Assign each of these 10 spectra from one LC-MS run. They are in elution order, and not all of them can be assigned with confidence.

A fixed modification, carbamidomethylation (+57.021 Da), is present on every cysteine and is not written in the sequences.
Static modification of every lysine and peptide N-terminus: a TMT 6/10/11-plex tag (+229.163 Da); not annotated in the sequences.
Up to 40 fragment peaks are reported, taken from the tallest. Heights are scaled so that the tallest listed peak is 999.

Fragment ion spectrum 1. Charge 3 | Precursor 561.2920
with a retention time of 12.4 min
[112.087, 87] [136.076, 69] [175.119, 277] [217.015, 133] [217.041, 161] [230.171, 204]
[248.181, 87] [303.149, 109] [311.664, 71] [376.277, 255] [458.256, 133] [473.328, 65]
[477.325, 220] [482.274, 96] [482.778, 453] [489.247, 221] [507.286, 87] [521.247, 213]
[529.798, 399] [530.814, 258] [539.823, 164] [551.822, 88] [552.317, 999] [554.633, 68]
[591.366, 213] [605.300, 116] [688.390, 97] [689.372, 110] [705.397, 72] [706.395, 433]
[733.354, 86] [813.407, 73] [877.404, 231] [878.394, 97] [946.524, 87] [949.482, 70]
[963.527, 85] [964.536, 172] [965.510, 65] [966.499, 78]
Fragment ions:
* 376.277 = y1 +K
* 706.395 = y4 +SQD
* 963.527 = y7 +ASV
* 482.274 = y7^2+
* 877.404 = b6
* 688.390 = y4-H2O
* 689.372 = y4-NH3
* 230.171 = intact tag
Leading candidate: QNSCASVSQDK [50%]; or other [50%]
Measured neutral mass: 1680.854 Da

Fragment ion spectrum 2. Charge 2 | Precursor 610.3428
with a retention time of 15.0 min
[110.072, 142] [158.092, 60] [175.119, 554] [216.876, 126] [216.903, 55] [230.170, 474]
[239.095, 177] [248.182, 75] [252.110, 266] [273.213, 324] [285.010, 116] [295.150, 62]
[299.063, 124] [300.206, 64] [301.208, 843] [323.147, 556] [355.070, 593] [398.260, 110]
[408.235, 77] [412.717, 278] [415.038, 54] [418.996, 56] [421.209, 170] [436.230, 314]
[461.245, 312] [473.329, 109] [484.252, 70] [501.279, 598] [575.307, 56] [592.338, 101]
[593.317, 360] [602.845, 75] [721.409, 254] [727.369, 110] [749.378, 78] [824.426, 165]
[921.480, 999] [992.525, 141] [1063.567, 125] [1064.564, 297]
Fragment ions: none
Leading candidate: no reliable match
Measured neutral mass: 1218.671 Da

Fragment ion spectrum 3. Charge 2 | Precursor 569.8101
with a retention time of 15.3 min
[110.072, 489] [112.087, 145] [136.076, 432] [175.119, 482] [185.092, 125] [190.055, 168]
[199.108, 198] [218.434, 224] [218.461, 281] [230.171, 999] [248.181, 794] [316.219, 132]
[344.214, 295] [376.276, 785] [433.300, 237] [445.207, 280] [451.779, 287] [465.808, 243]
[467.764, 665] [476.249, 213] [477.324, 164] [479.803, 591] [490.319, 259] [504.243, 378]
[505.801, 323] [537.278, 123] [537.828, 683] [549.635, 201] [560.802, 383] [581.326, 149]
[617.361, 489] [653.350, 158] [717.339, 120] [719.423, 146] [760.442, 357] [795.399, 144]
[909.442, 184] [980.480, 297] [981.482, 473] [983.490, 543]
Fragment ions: none
Leading candidate: no reliable match
Measured neutral mass: 1137.606 Da

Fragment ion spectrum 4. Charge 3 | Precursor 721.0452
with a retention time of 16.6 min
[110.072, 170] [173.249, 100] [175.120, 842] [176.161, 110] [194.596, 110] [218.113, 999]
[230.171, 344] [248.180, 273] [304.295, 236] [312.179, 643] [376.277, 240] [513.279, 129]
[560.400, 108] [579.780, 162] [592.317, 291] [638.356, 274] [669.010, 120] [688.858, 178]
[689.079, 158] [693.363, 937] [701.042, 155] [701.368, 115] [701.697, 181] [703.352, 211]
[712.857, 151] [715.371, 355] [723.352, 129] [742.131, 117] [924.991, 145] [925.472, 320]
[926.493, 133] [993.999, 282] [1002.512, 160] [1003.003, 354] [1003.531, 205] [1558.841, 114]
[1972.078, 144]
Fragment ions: none
Leading candidate: none found
Measured neutral mass: 2160.114 Da

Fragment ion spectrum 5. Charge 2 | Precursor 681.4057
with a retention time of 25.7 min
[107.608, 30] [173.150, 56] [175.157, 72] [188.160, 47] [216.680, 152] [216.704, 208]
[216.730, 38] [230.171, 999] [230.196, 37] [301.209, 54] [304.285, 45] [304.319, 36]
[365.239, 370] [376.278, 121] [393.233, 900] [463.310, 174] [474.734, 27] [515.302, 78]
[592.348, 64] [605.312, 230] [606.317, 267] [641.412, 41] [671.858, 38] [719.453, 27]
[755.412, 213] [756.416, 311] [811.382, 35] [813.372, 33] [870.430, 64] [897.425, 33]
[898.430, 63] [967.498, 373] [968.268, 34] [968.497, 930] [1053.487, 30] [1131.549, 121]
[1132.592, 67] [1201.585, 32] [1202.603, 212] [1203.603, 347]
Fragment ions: none
Leading candidate: none found
Measured neutral mass: 1360.797 Da
A peptide near this m/z would explain some peaks: YPDYESK, charge 2, m/z 680.36; its peaks: y1 376.278, y2 463.310, y3 592.348, b3 605.312, y4 755.412, b5 897.425, y6 967.498

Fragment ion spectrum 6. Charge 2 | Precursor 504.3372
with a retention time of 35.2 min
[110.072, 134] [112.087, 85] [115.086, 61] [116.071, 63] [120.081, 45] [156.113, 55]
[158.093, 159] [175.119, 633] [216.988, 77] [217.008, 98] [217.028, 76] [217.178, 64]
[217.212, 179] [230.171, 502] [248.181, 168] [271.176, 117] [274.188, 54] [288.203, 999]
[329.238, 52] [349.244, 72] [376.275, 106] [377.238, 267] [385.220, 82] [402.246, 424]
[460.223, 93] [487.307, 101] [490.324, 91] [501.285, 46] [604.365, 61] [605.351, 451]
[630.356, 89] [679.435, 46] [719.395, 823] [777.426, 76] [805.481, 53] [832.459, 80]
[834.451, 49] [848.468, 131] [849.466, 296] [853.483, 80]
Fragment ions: none
Leading candidate: unknown
Measured neutral mass: 1006.660 Da

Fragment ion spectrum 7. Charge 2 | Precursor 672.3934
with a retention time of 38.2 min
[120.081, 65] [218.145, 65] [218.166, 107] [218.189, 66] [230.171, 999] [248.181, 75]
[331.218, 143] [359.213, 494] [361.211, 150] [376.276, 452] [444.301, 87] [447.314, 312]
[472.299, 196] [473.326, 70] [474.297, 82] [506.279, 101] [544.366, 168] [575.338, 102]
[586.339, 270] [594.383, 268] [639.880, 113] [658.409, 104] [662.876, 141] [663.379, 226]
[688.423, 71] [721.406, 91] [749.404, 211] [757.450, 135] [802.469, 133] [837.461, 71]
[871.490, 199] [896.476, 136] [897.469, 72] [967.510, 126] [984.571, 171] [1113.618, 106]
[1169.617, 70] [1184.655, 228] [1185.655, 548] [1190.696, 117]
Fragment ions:
* 376.276 = y1 +K
* 447.314 = y2 +A
* 594.383 = y3 +F
* 757.450 = y4 +Y
* 871.490 = y5 +N
* 984.571 = y6 +L
* 359.213 = b1 +E
* 472.299 = b2 +L
* 586.339 = b3 +N
* 749.404 = b4 +Y
* 896.476 = b5 +F
* 967.510 = b6 +A
* 331.218 = a1
* 444.301 = a2
* 721.406 = a4
* 663.379 = precursor-NH3^2+
* 120.081 = imm(F)
* 230.171 = intact tag
Leading candidate: ELNYFAK picked at isotope +1 [90%]
Molecular formula: C58[13C]8H101N11[15N]2O16; Measured neutral mass: 1342.772 Da (M+1 peak); Order not fixed by the main ion series: none

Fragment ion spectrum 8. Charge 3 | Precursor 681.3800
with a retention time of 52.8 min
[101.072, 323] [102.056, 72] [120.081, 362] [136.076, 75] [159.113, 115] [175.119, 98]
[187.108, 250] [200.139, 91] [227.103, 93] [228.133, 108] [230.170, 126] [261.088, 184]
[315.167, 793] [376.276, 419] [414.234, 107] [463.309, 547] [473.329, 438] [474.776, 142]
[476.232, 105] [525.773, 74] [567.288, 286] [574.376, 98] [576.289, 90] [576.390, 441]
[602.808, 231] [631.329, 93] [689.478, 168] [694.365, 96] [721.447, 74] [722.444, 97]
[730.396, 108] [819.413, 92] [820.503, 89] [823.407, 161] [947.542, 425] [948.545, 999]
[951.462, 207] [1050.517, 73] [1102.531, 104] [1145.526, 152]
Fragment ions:
* 175.119 = y1 +R
* 819.413 = b5
* 102.056 = imm(E)
* 230.170 = intact tag
Leading candidate: EELM[+15.9949]AVLSSLEGLHIR [30%]; or MAARPAPSPSPRPGHQR [20%]; or other [50%]
Different peptides fit this precursor.
Measured neutral mass: 2041.118 Da

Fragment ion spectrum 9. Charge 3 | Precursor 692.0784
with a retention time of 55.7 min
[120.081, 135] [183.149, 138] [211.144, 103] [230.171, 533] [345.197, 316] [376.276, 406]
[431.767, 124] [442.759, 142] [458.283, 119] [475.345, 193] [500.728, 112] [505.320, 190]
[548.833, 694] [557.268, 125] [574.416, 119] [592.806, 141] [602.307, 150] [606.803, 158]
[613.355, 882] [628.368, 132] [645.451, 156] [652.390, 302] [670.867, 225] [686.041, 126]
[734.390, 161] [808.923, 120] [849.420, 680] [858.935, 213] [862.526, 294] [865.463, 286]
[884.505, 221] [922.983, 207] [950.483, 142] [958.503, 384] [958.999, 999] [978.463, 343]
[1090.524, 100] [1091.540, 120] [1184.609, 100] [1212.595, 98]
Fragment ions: none
Leading candidate: unknown
Measured neutral mass: 2073.213 Da

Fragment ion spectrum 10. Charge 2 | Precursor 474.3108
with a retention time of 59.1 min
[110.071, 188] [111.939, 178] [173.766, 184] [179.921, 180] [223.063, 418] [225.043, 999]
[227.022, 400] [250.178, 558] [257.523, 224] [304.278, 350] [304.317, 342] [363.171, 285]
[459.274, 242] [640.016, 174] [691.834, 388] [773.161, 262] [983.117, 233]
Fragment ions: none
Leading candidate: no peptide assigned
Measured neutral mass: 946.607 Da

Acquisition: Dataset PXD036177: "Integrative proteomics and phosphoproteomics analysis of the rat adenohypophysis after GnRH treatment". The sample was prepared from Rattus norvegicus. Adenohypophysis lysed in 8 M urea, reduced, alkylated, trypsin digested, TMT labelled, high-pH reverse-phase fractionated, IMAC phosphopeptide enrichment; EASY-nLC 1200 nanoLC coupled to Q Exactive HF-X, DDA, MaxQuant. Sample conditions: material: adenohypophysis; multiplexed conditions: negative control and GnRH (gonadorelin) treated. Protein cleavage by trypsin. Which fragmentation method? HCD.